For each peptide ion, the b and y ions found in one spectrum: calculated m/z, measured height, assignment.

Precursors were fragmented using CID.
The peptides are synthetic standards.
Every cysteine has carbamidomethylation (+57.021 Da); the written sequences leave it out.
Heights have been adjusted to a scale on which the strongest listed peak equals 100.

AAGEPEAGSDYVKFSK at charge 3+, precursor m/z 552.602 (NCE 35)
200.103   1 = b3
234.145   1 = y2
255.158   1 = y4 2+
304.692   1 = y5 2+
329.146   11 = b4
381.213   1 = y3
386.224   1 = y6 2+
426.198   1 = b5
443.737   1 = y7 2+
487.253   1 = y8 2+
509.308   1 = y4
515.764   1 = y9 2+
608.377   1 = y5
615.804   1 = y11 2+
626.278   1 = b7
664.330   100 = y12 2+
683.299   1 = b8
711.830   1 = b14 2+
728.851   3 = y13 2+
755.346   1 = b15 2+
757.362   99 = y14 2+
770.332   1 = b9
771.440   1 = y6
792.881   6 = y15 2+
885.358   1 = b10
886.467   1 = y7
973.499   1 = y8
1030.520   1 = y9
1101.557   1 = y10
1147.490   1 = b12
1327.653   1 = y12

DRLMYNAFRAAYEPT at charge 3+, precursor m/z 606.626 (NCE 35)
217.118   5 = y2
272.135   1 = b2
340.165   1 = b5 2+
346.161   1 = y3
385.219   1 = b3
397.187   1 = b6 2+
404.203   1 = y7 2+
432.705   1 = b7 2+
477.738   1 = y8 2+
506.239   1 = b8 2+
509.224   1 = y4
513.256   1 = y9 2+
516.260   1 = b4
570.278   1 = y10 2+
580.261   1 = y5
584.290   2 = b9 2+
619.809   1 = b10 2+
651.298   1 = y6
655.327   5 = b11 2+
679.323   1 = b5
717.330   1 = y12 2+
736.859   17 = b12 2+
793.366   1 = b6
801.380   100 = b13 2+
807.400   1 = y7
864.403   1 = b7
954.468   1 = y8
1011.472   1 = b8
1025.505   1 = y9
1139.548   1 = y10

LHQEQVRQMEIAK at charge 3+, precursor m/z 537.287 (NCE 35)
166.121   1 = y3 2+
190.108   1 = b3 2+
218.150   1 = y2
230.642   1 = y4 2+
251.150   17 = b2
254.629   1 = b4 2+
296.162   1 = y5 2+
331.234   3 = y3
360.191   1 = y6 2+
368.193   1 = b6 2+
379.209   3 = b3
438.242   1 = y7 2+
446.243   1 = b7 2+
460.277   2 = y4
487.776   5 = y8 2+
508.251   2 = b4
510.273   1 = b8 2+
551.805   3 = y9 2+
575.793   1 = b9 2+
591.317   1 = y5
616.327   13 = y10 2+
636.310   1 = b5
640.314   12 = b10 2+
680.356   100 = y11 2+
696.856   6 = b11 2+
719.376   1 = y6
732.375   10 = b12 2+
735.378   1 = b6
748.886   6 = y12 2+
875.477   1 = y7
891.480   1 = b7
974.545   1 = y8
1019.538   1 = b8
1102.604   1 = y9
1150.579   1 = b9
1231.646   1 = y10
1279.621   1 = b10
1392.705   1 = b11

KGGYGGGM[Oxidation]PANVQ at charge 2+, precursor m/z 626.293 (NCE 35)
186.124   1 = b2
243.145   1 = b3
246.145   10 = y2
289.140   1 = b7 2+
360.188   3 = y3
406.208   3 = b4
411.184   1 = b9 2+
431.225   1 = y4
446.703   1 = b10 2+
463.230   2 = b5
503.724   5 = b11 2+
520.251   2 = b6
528.278   46 = y5
553.258   100 = b12 2+
577.273   3 = b7
675.313   1 = y6
724.308   57 = b8
732.334   1 = y7
789.356   2 = y8
821.361   1 = b9
846.377   3 = y9
892.398   19 = b10
1006.441   31 = b11
1009.441   1 = y10
1066.462   1 = y11
1105.510   45 = b12
1123.484   1 = y12

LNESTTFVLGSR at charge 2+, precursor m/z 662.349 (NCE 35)
228.134   24 = b2
262.151   13 = y2
319.172   84 = y3
357.177   31 = b3
390.224   1 = y7 2+
432.257   100 = y4
444.209   20 = b4
484.264   4 = y9 2+
531.325   79 = y5
545.257   13 = b5
548.785   5 = y10 2+
605.807   25 = y11 2+
646.304   26 = b6
678.393   74 = y6
779.441   73 = y7
793.373   13 = b7
880.489   59 = y8
892.441   26 = b8
967.521   88 = y9
1005.525   29 = b9
1062.547   14 = b10
1096.563   81 = y10
1149.579   8 = b11
1210.606   5 = y11

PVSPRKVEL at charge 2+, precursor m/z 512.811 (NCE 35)
197.128   26 = b2
261.145   2 = y2
269.161   1 = b5 2+
284.160   14 = b3
333.208   3 = b6 2+
360.213   2 = y3
371.235   3 = y6 2+
381.213   4 = b4
382.742   9 = b7 2+
414.751   61 = y7 2+
447.264   43 = b8 2+
464.285   22 = y8 2+
488.308   3 = y4
537.314   2 = b5
644.409   2 = y5
665.409   10 = b6
741.462   33 = y6
764.478   19 = b7
828.494   100 = y7
893.520   3 = b8
927.562   10 = y8

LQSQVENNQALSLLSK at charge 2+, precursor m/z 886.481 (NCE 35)
242.150   1 = b2
329.182   3 = b3
347.229   14 = y3
430.266   1 = y8 2+
457.241   4 = b4
460.313   13 = y4
487.287   1 = y9 2+
544.309   1 = y10 2+
547.345   55 = y5
556.309   14 = b5
608.830   1 = y11 2+
658.364   4 = y12 2+
660.429   23 = y6
685.352   7 = b6
722.394   3 = y13 2+
731.466   26 = y7
765.910   46 = y14 2+
799.394   5 = b7
829.939   5 = y15 2+
859.525   19 = y8
913.437   3 = b8
973.568   25 = y9
1041.496   6 = b9
1087.611   49 = y10
1112.533   8 = b10
1216.653   100 = y11
1225.617   19 = b11
1312.649   7 = b12
1315.722   41 = y12
1425.733   10 = b13
1443.780   10 = y13
1530.812   41 = y14
1538.817   14 = b14
1625.849   3 = b15
1658.871   1 = y15

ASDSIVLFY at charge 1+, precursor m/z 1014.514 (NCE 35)
329.150   3 = y2
361.135   1 = b4
442.234   1 = y3
474.219   4 = b5
541.302   6 = y4
573.288   21 = b6
654.386   1 = y5
686.372   49 = b7
741.418   1 = y6
833.440   100 = b8
856.445   1 = y7
943.477   1 = y8

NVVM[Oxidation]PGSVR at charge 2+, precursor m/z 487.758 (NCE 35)
175.119   2 = y1
214.119   25 = b2
258.150   2 = y5 2+
274.187   2 = y2
313.187   19 = b3
361.219   2 = y3
381.202   40 = y7 2+
418.241   2 = y4
430.737   7 = y8 2+
460.222   36 = b4
515.294   58 = y5
557.275   1 = b5
614.297   1 = b6
662.329   46 = y6
701.329   1 = b7
761.397   100 = y7
800.397   2 = b8
860.466   1 = y8

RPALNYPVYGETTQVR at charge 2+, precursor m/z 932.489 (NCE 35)
274.187   2 = y2
325.198   1 = b3
402.246   3 = y3
438.282   5 = b4
456.259   6 = b8 2+
477.238   1 = y8 2+
503.294   5 = y4
526.772   3 = y9 2+
552.325   11 = b5
566.301   6 = b10 2+
575.299   5 = y10 2+
604.341   60 = y5
630.822   4 = b11 2+
681.346   9 = b12 2+
715.389   33 = b6
731.870   5 = b13 2+
733.384   8 = y6
770.394   5 = y13 2+
790.405   10 = y7
795.899   5 = b14 2+
805.912   3 = y14 2+
812.441   100 = b7
845.433   7 = b15 2+
854.439   7 = y15 2+
911.510   37 = b8
953.469   5 = y8
1052.537   4 = y9
1074.573   23 = b9
1131.595   14 = b10
1149.590   67 = y10
1260.637   69 = b11
1312.653   24 = y11
1361.685   8 = b12
1426.696   9 = y12
1462.733   11 = b13
1539.780   7 = y13
1590.791   9 = b14
1610.817   9 = y14
1689.859   14 = b15
1707.870   41 = y15

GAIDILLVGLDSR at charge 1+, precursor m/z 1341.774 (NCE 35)
377.178   1 = y3
470.261   2 = b5
490.262   1 = y4
547.283   3 = y5
583.345   4 = b6
646.352   2 = y6
696.429   4 = b7
759.436   2 = y7
795.497   3 = b8
852.519   2 = b9
872.520   3 = y8
965.603   1 = b10
985.604   100 = y9
1080.630   1 = b11
1100.631   4 = y10
1167.662   1 = b12
1213.715   2 = y11
1284.752   1 = y12

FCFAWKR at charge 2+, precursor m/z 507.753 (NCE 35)
175.119   6 = y1
303.214   6 = y2
308.106   24 = b2
354.203   4 = y5 2+
420.697   1 = b6 2+
434.218   35 = y6 2+
455.175   7 = b3
489.293   20 = y3
526.212   3 = b4
560.330   32 = y4
707.399   100 = y5
712.291   3 = b5
840.386   1 = b6
867.429   6 = y6